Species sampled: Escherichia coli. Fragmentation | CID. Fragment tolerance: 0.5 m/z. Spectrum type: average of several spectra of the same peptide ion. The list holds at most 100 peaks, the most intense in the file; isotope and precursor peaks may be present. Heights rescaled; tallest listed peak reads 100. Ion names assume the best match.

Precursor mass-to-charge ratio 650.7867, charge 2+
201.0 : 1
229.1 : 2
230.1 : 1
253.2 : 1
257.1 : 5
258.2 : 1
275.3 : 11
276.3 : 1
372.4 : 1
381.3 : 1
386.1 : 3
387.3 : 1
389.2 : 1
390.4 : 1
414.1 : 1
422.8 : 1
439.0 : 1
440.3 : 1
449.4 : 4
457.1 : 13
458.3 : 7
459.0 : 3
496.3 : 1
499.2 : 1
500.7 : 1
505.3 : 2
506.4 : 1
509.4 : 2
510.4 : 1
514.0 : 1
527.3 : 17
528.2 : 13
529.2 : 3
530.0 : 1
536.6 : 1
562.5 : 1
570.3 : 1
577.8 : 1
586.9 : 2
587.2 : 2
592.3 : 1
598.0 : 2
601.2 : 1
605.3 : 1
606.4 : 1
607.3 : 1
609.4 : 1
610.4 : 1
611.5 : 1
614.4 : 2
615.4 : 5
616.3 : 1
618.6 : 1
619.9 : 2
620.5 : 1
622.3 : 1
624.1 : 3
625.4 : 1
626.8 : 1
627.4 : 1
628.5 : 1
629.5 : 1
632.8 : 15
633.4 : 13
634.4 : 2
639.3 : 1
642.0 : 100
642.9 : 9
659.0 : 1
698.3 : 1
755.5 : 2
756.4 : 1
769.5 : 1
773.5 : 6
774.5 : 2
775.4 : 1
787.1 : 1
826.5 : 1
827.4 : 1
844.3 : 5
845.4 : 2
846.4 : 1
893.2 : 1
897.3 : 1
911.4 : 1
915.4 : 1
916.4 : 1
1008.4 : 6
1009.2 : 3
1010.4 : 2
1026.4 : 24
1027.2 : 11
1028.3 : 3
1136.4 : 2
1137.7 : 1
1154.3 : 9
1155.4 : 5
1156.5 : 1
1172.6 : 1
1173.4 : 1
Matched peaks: 275.3 [y2] | 527.3 [y4] | 773.5 [y6] | 844.3 [y7] | 257.1 [b2] | 386.1 [b3] | 457.1 [b4] | 1026.4 [b9] | 1154.3 [b10] | 509.4 [y4-H2O] | 755.5 [y6-H2O] | 1008.4 [b9-H2O] | 642.0 [precursor-H2O^2] | 387.3 [b3 13C] | 510.4 [y4-H2O 13C] | 756.4 [y6-H2O 13C] | 774.5 [y6 13C] | 845.4 [y7 13C] | 1155.4 [b10 13C]
Peptide candidates:
1. C(+39.99)LEAAMDHDKK [0.99]
Explained intensity: 57%
Bond coverage: 7 of 10
From protein: Lon protease (lon, P0A9M0)
Organism: Escherichia coli
Order not shown by the fragments: C1-L2, M6-D7, H8-D9